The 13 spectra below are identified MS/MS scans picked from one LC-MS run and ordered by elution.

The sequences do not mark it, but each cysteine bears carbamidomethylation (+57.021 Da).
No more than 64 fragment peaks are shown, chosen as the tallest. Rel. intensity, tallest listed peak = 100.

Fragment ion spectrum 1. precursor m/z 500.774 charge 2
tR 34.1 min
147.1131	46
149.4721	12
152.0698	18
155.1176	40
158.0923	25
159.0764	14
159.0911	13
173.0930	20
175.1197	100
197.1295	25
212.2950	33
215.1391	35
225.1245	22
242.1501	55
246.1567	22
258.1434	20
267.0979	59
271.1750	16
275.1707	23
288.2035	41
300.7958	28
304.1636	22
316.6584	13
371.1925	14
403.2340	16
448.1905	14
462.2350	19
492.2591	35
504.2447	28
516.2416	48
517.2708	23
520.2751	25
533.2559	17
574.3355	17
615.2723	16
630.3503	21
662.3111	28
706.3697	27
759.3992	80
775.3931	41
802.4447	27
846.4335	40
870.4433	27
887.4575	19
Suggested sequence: IQELNGAQK
Conf.: secure, 99%
Next best: -
Calculated monoisotopic mass: 999.5349 Da | Explained intensity: 31% | Neutral mass: 999.533 Da
Assigned peaks: 147.11 y(1), 225.12 b(2)-17, 242.15 b(2), 258.14 y(2)-17, 275.17 y(2), 371.19 b(3), 403.23 y(4), 492.26 prec-17^2, 517.27 y(5), 630.35 y(6), 759.40 y(7), 870.44 y(8)-17, 887.46 y(8)

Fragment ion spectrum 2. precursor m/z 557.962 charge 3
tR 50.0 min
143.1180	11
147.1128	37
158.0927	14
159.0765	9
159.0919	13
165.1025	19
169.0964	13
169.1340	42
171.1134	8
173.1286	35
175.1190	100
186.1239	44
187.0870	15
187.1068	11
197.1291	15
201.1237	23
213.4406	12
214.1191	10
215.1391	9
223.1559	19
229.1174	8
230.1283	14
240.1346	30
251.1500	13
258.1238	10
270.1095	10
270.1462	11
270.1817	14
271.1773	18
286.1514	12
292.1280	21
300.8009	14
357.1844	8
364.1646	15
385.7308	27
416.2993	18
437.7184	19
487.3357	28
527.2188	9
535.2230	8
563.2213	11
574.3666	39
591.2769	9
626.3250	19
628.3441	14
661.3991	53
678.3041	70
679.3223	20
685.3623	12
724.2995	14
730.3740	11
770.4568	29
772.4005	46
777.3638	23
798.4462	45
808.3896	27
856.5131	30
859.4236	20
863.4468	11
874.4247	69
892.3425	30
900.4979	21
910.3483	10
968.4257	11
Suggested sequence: RLDKDGIPVSSEAER
Conf.: secure, 99%
Next best: -
Calculated monoisotopic mass: 1670.8588 Da | Explained intensity: 29% | Organism: Rattus norvegicus | Neutral mass: 1670.864 Da
Assigned peaks: 158.09 y(1)-17, 175.12 y(1), 286.15 y(2)-18, 357.18 y(3)-18, 437.72 y(8)^2, 591.28 y(5), 628.34 b(5), 678.30 y(6), 685.36 b(6), 770.46 a(7), 798.45 b(7), 874.42 y(8)

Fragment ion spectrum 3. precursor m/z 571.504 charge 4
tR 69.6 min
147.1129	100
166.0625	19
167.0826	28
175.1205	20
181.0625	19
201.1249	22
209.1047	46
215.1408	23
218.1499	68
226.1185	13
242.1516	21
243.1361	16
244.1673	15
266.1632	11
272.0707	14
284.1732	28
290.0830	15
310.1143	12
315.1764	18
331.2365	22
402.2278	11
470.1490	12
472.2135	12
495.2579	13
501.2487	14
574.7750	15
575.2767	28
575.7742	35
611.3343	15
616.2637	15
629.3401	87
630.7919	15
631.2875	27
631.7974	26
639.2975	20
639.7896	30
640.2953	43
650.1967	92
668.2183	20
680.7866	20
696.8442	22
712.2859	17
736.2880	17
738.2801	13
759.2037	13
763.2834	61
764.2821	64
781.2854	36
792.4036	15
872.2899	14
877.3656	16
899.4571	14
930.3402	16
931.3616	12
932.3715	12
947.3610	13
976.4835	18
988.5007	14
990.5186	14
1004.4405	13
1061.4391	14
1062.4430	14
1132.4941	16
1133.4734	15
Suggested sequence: AHNCTQKDFEEMYPTFHK
Conf.: probable, 90%
Next best: -
Calculated monoisotopic mass: 2281.9885 Da | Explained intensity: 24% | Organism: Rattus norvegicus | Neutral mass: 2281.987 Da
Assigned peaks: 147.11 y(1), 209.10 b(2), 266.16 y(2)-18, 284.17 y(2), 315.18 y(5)^2, 611.33 y(5)-18, 616.26 b(10)^2, 629.34 y(5), 680.79 b(11)^2, 712.29 b(6), 792.40 y(6)

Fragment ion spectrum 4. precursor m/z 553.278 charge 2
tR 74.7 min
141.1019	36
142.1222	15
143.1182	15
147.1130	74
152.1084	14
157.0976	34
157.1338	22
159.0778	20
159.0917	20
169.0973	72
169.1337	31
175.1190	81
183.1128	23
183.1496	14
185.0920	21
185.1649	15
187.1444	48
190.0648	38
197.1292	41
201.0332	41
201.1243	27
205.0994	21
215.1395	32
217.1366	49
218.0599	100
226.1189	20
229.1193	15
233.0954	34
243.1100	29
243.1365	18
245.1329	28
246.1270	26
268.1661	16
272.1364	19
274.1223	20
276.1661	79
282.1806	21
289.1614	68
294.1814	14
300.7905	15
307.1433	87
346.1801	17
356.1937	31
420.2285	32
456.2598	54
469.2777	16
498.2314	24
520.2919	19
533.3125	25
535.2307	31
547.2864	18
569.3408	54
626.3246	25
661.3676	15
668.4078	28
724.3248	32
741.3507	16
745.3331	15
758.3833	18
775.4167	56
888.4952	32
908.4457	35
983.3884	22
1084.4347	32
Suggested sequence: GCINQLLCK
Conf.: secure, 99%
Next best: -
Calculated monoisotopic mass: 1104.5420 Da | Explained intensity: 25% | Organism: Rattus norvegicus | Neutral mass: 1104.541 Da
Assigned peaks: 147.11 y(1), 190.06 a(2), 218.06 b(2), 307.14 y(2), 356.19 internal INQ, 420.23 y(3), 469.28 internal INQL, 533.31 y(4), 661.37 y(5), 758.38 y(6)-17, 775.42 y(6), 888.50 y(7)

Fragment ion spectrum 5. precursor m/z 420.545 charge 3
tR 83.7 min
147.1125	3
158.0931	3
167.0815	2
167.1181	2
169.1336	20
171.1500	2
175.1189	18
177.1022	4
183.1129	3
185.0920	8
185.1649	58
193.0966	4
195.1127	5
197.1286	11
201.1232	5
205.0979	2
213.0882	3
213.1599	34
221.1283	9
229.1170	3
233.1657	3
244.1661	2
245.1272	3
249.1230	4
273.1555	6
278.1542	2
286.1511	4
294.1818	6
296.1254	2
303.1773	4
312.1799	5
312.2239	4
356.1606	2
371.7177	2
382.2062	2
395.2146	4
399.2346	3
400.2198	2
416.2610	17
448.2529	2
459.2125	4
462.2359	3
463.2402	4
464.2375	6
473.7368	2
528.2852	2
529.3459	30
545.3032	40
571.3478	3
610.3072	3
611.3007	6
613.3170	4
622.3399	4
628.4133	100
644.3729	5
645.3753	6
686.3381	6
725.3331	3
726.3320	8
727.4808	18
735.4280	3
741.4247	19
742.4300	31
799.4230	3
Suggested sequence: DPTFLNLM[Oxidation]HR
Conf.: probable, 90%
Next best: -
Calculated monoisotopic mass: 1258.6128 Da | Explained intensity: 11% | Organism: Rattus norvegicus | Neutral mass: 1258.613 Da
Assigned peaks: 158.09 y(1)-17, 175.12 y(1), 185.09 a(2), 213.09 b(2), 296.13 b(3)-18, 312.18 y(2), 395.21 y(3)-64, 400.22 y(6)^2, 459.21 y(3), 622.34 y(5)-64, 686.34 y(5), 735.43 y(6)-64, 799.42 y(6)

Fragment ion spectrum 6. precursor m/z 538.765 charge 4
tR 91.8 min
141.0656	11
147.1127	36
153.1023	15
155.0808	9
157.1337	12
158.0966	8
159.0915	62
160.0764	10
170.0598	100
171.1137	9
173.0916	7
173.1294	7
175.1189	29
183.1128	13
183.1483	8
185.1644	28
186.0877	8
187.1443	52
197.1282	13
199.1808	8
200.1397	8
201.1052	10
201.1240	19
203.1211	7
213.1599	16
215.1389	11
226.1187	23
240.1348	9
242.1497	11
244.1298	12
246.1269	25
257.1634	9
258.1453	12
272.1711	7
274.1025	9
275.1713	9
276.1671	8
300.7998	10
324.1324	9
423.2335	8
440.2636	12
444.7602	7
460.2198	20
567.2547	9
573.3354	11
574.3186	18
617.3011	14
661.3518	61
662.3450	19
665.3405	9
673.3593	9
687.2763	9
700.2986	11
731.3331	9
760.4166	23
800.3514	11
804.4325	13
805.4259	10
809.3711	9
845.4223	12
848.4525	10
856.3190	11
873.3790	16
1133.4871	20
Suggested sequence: WAEYHADIYDKVSGELQK
Conf.: probable, 90%
Next best: -
Calculated monoisotopic mass: 2151.0273 Da | Explained intensity: 28% | Organism: Rattus norvegicus | Neutral mass: 2151.031 Da
Assigned peaks: 147.11 y(1), 159.09 immonium W, 226.12 internal VSG-18, 244.13 internal VSG, 258.15 y(2)-17, 274.10 internal SGE, 275.17 y(2), 324.13 internal HAD, 444.76 y(8)^2, 574.32 y(5), 661.35 y(6), 760.42 y(7), 809.37 b(14)-18^2

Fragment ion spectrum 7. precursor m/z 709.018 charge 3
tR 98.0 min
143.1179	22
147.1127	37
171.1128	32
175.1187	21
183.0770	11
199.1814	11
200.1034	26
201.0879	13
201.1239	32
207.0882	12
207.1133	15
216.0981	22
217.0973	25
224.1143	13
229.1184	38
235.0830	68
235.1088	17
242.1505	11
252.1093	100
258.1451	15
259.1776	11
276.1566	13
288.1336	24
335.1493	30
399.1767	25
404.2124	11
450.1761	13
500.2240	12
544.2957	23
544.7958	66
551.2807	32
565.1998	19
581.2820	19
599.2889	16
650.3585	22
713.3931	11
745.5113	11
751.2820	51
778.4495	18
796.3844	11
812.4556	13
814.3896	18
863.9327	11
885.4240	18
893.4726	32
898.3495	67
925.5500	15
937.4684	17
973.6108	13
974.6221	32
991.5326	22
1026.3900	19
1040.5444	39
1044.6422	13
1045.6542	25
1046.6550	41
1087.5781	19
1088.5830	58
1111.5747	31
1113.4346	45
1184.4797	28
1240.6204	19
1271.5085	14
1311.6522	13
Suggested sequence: NHFTVSQAEAFDKVFQEK
Conf.: secure, 99%
Next best: -
Calculated monoisotopic mass: 2124.0276 Da | Explained intensity: 47% | Neutral mass: 2124.032 Da
Assigned peaks: 147.11 y(1), 183.08 internal AE-18, 200.10 internal QA, 201.09 internal AE, 201.12 internal TV, 216.10 internal SQ, 224.11 a(2), 235.08 b(2)-17, 252.11 b(2), 258.15 y(2)-18, 276.16 y(2), 335.15 b(6)-17^2, 399.18 b(3), 404.21 y(3), 500.22 b(4), 551.28 y(4), 581.28 b(5)-18, 599.29 b(5), 650.36 y(5), 778.45 y(6), 796.38 b(7)-18, 814.39 b(7), 863.93 y(15)^2, 885.42 b(8), 893.47 y(7), 937.47 y(16)^2, 1040.54 y(8), 1111.57 y(9), 1240.62 y(10), 1311.65 y(11)
Probable co-eluting peptide: FSASQFWDDCR/2 at m/z 709.79, with 175.12 y(1), 235.11 b(2), 450.18 y(3), 565.20 y(4), 751.28 y(5), 898.35 y(6), 1113.43 y(8), 1184.48 y(9), 1271.51 y(10)

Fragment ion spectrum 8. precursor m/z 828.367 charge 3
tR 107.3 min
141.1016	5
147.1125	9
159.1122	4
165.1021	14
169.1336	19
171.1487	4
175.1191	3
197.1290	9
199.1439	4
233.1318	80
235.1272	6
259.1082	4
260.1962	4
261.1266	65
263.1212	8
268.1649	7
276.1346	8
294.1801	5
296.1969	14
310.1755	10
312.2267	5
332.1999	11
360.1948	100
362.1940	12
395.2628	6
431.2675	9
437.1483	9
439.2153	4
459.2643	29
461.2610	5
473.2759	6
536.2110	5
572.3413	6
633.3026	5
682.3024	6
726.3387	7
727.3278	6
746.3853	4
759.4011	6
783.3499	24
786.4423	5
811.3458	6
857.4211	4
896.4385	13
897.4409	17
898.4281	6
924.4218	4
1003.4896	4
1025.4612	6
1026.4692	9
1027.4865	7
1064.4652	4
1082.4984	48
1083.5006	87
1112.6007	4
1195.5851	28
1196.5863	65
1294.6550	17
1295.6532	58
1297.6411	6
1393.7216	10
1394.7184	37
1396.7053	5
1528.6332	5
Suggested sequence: FQQDDAHIFCAM[Oxidation]EQIEDEIK
Conf.: probable, 90%
Next best: -
Calculated monoisotopic mass: 2482.0781 Da | Explained intensity: 5% | Neutral mass: 2482.079 Da
Assigned peaks: 147.11 y(1), 259.11 b(2)-17, 260.20 y(2), 276.13 b(2), 633.30 y(5), 682.30 y(11)-18^2, 746.39 y(6), 857.42 y(7)-17, 1003.49 y(8)
Probable co-eluting peptide: M[Oxidation]IVVLGEIGGTEEYK/2 at m/z 827.42, with 261.13 b(2), 310.18 y(2), 360.19 b(3), 439.22 y(3), 459.26 b(4), 572.34 b(5), 783.35 y(7), 896.44 y(8), 1082.50 y(10), 1195.59 y(11), 1294.66 y(12), 1393.72 y(13)

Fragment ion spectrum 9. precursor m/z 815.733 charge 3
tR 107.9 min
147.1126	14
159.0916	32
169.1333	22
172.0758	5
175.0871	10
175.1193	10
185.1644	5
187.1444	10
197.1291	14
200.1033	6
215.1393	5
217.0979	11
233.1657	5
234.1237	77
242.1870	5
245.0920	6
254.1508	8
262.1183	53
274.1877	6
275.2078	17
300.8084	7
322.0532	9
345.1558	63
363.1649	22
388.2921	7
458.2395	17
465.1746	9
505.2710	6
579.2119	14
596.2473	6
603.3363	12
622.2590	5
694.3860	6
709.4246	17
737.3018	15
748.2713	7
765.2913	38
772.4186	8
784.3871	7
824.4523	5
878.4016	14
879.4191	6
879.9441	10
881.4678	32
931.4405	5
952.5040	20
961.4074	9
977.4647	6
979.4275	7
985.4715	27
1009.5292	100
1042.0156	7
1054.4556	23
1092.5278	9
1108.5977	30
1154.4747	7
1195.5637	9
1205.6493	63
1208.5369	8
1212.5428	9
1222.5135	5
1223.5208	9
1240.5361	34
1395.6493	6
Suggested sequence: NFTIPDHDNWPVGAGDSSFIKK
Conf.: secure, 99%
Next best: -
Calculated monoisotopic mass: 2444.1761 Da | Explained intensity: 80% | Organism: Rattus norvegicus | Neutral mass: 2444.177 Da
Assigned peaks: 147.11 y(1), 159.09 immonium W, 169.13 internal PV-28, 187.14 internal TI-28, 197.13 internal PV, 215.14 internal TI, 234.12 a(2), 242.19 internal IK, 245.09 b(2)-17, 254.15 internal PVG, 262.12 b(2), 275.21 y(2), 345.16 b(3)-18, 363.16 b(3), 388.29 y(3), 458.24 b(4)-18, 465.17 internal PDHD, 505.27 y(10)^2, 579.21 internal PDHDN, 603.34 y(12)^2, 709.42 y(6), 765.29 internal PDHDNW, 824.45 y(7), 881.47 y(8), 952.50 y(9), 985.47 y(18)^2, 1009.53 y(10), 1042.02 y(19)^2, 1054.46 b(9), 1092.53 y(20)^2, 1108.60 y(11), 1205.65 y(12), 1212.54 a(10), 1222.51 b(10)-18, 1223.52 b(10)-17, 1240.54 b(10)

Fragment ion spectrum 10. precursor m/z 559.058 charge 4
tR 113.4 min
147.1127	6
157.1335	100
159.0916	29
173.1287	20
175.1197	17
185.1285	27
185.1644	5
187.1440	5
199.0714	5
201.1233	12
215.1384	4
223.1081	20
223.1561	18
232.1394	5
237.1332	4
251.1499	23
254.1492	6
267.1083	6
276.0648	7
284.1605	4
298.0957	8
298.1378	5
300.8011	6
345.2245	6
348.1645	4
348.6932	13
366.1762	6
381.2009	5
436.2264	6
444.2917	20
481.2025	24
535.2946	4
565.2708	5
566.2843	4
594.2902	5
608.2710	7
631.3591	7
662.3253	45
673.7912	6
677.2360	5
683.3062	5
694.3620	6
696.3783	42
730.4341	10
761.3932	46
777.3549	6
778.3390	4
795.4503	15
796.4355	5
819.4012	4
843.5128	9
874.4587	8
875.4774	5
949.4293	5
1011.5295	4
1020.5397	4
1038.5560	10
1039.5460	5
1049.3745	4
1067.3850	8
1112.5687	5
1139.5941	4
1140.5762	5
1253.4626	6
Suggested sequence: LASLTLSHNAITHLPENVFR
Conf.: probable, 90%
Next best: -
Calculated monoisotopic mass: 2232.2015 Da | Explained intensity: 31% | Organism: Rattus norvegicus | Neutral mass: 2232.203 Da
Assigned peaks: 157.13 a(2), 175.12 y(1), 185.13 b(2), 254.15 b(3)-18, 381.20 y(6)^2, 436.23 internal HNAI, 535.29 y(4), 761.39 y(6), 874.46 y(15)^2, 1011.53 y(8), 1112.57 y(9)
Probable co-eluting peptide: AISYCHETMTGWVHDVLGR/4 at m/z 558.76, with 232.14 y(2), 345.22 y(3), 444.29 y(4), 696.38 y(6), 1139.59 y(10)

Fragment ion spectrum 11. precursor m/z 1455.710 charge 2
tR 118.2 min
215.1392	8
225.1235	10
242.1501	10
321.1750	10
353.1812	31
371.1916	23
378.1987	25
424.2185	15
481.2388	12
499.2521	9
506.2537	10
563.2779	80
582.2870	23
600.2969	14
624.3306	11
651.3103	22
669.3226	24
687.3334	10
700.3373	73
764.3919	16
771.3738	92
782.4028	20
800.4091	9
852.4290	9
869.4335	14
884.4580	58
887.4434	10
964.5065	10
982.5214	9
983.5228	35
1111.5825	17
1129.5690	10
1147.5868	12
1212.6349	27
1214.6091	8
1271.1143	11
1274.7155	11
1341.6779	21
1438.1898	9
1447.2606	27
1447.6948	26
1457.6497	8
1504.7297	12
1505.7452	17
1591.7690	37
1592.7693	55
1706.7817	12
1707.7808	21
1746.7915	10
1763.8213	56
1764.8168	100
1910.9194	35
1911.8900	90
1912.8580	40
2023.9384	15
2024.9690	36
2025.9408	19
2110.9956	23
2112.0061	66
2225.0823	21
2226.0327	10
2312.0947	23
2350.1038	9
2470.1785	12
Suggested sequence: ELQAGTSLSLFGDSYETQVIAHGQGSSK
Conf.: secure, 99%
Next best: -
Calculated monoisotopic mass: 2909.4043 Da | Explained intensity: 69% | Organism: Rattus norvegicus | Neutral mass: 2909.405 Da
Assigned peaks: 215.14 a(2), 225.12 b(2)-18, 242.15 internal LQ, 321.18 y(3), 353.18 b(3)-18, 371.19 b(3), 378.20 y(4), 424.22 b(4)-18, 481.24 b(5)-18, 499.25 b(5), 506.25 y(5), 563.28 y(6), 582.29 b(6)-18, 600.30 b(6), 669.32 b(7)-18, 687.33 b(7), 700.34 y(7), 771.37 y(8), 782.40 b(8)-18, 800.41 b(8), 869.43 b(9)-18, 884.46 y(9), 887.44 b(9), 982.52 b(10)-18, 983.52 y(10), 1111.58 y(11), 1129.57 b(11)-18, 1147.59 b(11), 1212.63 y(12), 1341.68 y(13), 1504.73 y(14), 1505.75 y(14)+i, 1591.77 y(15), 1592.77 y(15)+i, 1706.78 y(16), 1707.78 y(16)+i, 1746.79 y(17)-17, 1763.82 y(17), 1764.82 y(17)+i, 1910.92 y(18), 2023.94 y(19), 2111.00 y(20)

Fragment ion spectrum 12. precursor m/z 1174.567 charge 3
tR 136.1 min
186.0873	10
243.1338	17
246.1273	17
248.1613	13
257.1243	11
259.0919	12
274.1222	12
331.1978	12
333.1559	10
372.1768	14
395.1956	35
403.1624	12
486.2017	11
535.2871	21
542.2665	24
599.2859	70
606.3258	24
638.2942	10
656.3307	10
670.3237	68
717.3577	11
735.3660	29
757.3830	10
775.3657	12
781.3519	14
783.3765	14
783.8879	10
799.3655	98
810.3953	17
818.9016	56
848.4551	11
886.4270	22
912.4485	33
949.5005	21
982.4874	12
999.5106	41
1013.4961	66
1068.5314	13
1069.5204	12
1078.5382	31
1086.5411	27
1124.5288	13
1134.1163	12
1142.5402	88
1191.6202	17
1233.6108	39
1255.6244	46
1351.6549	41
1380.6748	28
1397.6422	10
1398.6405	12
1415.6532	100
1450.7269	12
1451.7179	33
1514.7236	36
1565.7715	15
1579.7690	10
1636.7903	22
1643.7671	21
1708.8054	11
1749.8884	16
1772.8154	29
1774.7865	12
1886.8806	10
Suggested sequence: AKLDNNTELSFFANALEEVCIETIEAGFM[Oxidation]TK
Conf.: secure, 99%
Next best: -
Calculated monoisotopic mass: 3520.6742 Da | Explained intensity: 95% | Organism: Rattus norvegicus | Neutral mass: 3520.679 Da
Assigned peaks: 186.09 internal AN, 243.13 internal EL, 246.13 internal CI-28, 248.16 y(2), 257.12 internal ANA, 259.09 internal EE, 274.12 internal CI, 331.20 y(3)-64, 333.16 internal FAN, 372.18 internal LEE, 395.20 y(3), 403.16 internal CIE, 535.29 y(5)-64, 542.27 y(4), 599.29 y(5), 606.33 y(6)-64, 656.33 b(6), 670.32 y(6), 717.36 b(13)-18^2, 735.37 y(7)-64, 757.38 b(7), 781.35 y(7)-18, 783.38 b(14)^2, 799.37 y(7), 810.40 b(15)-17^2, 818.90 b(15)^2, 848.46 y(8)-64, 886.43 b(8), 912.45 y(8), 949.50 y(9)-64, 982.49 b(9)-17, 999.51 b(9), 1013.50 y(9), 1068.53 b(10)-18, 1069.52 b(10)-17, 1078.54 y(10)-64, 1086.54 b(10), 1124.53 y(10)-18, 1142.54 y(10), 1191.62 y(11)-64, 1233.61 b(11), 1255.62 y(11), 1351.65 y(12)-64, 1380.67 b(12), 1397.64 y(12)-18, 1398.64 y(12)-17, 1415.65 y(12), 1450.73 y(13)-64, 1451.72 b(13), 1514.72 y(13), 1565.77 b(14), 1579.77 y(14)-64, 1636.79 b(15), 1643.77 y(14), 1708.81 y(15)-64, 1749.89 b(16), 1772.82 y(15)

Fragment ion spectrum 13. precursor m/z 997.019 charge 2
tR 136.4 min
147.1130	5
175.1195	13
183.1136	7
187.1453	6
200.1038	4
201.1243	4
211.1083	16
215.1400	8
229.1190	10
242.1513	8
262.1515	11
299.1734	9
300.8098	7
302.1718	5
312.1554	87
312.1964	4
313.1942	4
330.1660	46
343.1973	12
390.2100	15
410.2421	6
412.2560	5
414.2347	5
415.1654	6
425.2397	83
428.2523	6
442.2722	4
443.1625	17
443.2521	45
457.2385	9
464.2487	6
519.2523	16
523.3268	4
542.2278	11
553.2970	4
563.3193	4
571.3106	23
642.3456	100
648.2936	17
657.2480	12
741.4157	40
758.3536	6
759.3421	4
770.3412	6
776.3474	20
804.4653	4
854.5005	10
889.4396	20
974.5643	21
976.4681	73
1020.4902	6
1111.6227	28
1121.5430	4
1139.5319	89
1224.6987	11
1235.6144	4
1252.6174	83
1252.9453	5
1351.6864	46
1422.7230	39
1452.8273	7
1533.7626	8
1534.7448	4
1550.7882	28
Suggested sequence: [Acetyl]-SVTLQAVLYSLQEEQSR
Conf.: secure, 99%
Next best: -
Calculated monoisotopic mass: 1992.0164 Da | Explained intensity: 82% | Organism: Rattus norvegicus | Neutral mass: 1992.023 Da
Assigned peaks: 175.12 y(1), 187.15 internal TL-28, 200.10 internal QA, 201.12 a(2), 211.11 b(2)-18, 215.14 internal TL, 229.12 b(2), 242.15 internal LQ, 262.15 y(2), 299.17 internal QAV, 302.17 a(3), 312.16 b(3)-18, 330.17 b(3), 343.20 internal TLQ, 390.21 y(3), 412.26 internal LQAV, 414.23 internal TLQA, 425.24 b(4)-18, 443.25 b(4), 519.25 y(4), 553.30 b(5)-18, 571.31 b(5), 642.35 b(6), 648.29 y(5), 741.42 b(7), 776.35 y(6), 854.50 b(8), 889.44 y(7), 976.47 y(8), 1139.53 y(9), 1252.62 y(10), 1351.69 y(11), 1422.72 y(12), 1533.76 y(13)-17, 1550.79 y(13)

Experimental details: Sampled organism(s): Rattus norvegicus. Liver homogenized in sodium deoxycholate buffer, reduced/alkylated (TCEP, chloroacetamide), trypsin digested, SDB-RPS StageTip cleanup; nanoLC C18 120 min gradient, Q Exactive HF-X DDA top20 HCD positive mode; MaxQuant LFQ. Experimental condition: strain: Sprague-Dawley; material: liver; treatment: none (standard diet alone); dose: 0 mg/kg body weight; medium: standard diet; time: 12 weeks. Cleaved with trypsin. Spectra were acquired by HCD fragmentation.